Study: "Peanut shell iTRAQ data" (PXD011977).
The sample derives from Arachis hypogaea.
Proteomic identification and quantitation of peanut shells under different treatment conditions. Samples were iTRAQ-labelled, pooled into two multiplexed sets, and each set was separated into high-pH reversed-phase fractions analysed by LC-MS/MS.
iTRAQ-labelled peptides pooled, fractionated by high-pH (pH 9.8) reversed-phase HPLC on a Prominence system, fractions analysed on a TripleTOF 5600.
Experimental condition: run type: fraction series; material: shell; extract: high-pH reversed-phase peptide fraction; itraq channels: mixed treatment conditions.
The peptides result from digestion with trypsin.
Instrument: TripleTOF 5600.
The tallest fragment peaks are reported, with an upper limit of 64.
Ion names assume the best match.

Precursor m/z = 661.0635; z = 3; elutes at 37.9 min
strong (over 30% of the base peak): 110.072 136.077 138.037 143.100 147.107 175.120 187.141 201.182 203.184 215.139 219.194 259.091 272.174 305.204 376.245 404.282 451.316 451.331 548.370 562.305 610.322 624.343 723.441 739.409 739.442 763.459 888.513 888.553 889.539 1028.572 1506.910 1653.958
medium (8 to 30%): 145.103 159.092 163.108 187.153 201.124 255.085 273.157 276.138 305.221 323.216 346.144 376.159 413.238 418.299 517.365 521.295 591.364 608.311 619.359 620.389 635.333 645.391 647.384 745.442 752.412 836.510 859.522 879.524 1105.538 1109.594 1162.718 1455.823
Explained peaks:
175.120: y1
187.141: a2
215.139: b2
591.364: y5
645.391: b9++
745.442: b11++
888.513: y8
1506.910: y11
1653.958: y12
Plausible peptides:
#1 TLLFGEK(itraq8)PVTVFGIR	0.75
Measured neutral mass: 1980.169 Da